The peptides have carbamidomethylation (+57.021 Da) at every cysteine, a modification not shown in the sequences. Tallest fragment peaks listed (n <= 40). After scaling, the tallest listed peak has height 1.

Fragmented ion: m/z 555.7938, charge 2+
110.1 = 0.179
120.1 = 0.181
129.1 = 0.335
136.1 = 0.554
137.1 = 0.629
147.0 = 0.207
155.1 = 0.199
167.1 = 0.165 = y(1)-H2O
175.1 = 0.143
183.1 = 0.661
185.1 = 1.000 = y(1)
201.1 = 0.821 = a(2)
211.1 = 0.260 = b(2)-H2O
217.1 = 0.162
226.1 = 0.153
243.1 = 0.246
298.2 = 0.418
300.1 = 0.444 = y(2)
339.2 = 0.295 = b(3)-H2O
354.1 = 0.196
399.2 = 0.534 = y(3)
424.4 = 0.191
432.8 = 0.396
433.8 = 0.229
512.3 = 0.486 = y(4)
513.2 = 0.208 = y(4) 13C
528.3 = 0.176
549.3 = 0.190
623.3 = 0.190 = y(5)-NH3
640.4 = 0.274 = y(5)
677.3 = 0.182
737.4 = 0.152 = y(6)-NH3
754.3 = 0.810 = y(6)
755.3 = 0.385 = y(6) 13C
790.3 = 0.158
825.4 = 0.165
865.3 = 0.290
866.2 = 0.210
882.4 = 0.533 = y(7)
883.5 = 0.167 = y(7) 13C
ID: EVQNQLVDR[Label:13C(6)15N(4)] [99%]
PTMs: a heavy SILAC label on R9
Theoretical neutral mass: 1109.5705 Da
Mass error: +2.3 ppm
Order not fixed by the main ion series: E1-V2

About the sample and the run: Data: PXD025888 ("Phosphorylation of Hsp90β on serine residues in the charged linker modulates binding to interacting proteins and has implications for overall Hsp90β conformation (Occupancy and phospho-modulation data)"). Material from Homo sapiens was analysed. The instrument was Orbitrap Fusion. Fragment masses are of low resolution, good to about 0.5 m/z.